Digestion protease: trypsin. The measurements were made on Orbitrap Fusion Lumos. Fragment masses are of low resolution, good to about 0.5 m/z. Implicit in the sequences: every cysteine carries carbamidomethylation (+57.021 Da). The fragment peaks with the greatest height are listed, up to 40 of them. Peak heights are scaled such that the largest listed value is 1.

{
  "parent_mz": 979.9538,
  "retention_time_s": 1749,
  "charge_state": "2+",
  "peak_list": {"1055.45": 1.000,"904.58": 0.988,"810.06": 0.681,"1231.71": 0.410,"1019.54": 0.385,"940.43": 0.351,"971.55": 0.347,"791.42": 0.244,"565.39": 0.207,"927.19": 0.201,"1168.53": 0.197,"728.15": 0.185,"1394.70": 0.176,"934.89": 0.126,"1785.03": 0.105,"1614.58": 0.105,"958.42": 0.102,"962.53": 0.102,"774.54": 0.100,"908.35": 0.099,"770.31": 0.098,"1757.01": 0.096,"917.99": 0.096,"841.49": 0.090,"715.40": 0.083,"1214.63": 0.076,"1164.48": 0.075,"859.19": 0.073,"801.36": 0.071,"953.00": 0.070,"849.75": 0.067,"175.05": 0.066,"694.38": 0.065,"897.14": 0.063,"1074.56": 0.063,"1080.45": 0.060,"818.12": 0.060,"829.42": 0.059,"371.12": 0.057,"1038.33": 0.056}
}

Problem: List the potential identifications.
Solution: AGPDACRPDDLPEGYGLR
Probability: 0.99

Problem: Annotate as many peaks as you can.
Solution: 175.05 (y(1)) | 565.39 (y(5)) | 694.38 (y(6)) | 791.42 (y(7)) | 904.58 (y(8)) | 1019.54 (y(9)) | 1231.71 (y(11)) | 810.06 (y(14)++) | 728.15 (b(7)) | 940.43 (b(9)) | 1055.45 (b(10)) | 1168.53 (b(11)) | 1394.70 (b(13)) | 1614.58 (b(15)) | 1785.03 (b(17)) | 1214.63 (y(11)-NH3) | 1038.33 (b(10)-NH3) | 774.54 (y(13)++ or y(7)-NH3)

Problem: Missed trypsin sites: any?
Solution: Count: 0.

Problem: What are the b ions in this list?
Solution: b7, b9, b10, b11, b13, b15 and b17.

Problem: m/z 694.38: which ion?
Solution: The peak at m/z 694.38 is the ion y(6), which here means the last 6 residues (EGYGLR), charge 1+.